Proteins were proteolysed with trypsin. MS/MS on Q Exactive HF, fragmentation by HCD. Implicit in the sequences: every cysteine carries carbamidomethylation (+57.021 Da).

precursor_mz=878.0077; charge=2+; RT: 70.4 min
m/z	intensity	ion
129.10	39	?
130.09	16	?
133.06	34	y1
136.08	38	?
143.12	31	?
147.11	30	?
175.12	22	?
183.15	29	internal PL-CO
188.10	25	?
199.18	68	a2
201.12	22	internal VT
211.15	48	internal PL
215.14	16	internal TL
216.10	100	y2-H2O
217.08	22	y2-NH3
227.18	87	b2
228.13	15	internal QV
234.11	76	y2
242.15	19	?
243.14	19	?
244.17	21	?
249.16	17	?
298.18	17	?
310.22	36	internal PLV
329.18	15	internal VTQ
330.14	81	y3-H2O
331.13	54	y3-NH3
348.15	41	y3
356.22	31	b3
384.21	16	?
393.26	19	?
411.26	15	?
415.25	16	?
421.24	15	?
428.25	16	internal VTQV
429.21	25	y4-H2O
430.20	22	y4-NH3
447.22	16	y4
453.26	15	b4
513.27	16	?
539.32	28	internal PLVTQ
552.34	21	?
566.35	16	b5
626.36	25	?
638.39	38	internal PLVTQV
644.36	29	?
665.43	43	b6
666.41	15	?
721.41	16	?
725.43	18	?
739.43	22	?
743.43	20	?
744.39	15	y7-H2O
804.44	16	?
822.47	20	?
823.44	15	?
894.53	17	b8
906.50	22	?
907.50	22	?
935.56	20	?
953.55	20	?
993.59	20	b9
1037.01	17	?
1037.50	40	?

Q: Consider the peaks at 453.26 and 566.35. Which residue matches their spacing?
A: Measured gap 113.09 versus residue mass 113.08: a match to leucine or isoleucine (L/I).

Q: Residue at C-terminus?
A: Asparagine (N).

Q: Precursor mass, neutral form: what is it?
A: 1754.001 Da, from (m/z − 1.00728) × 2.

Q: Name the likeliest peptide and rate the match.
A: LLEPLVTQVTTLVNTN - 99%

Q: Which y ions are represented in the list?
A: y1, y2, y3 and y4.

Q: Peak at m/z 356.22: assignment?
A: For m/z 356.22, the assignment is b3: the first 3 residues (LLE), charge 1+.

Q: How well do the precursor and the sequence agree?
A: The error is +10.4 ppm, given a calculated m/z of 877.9986.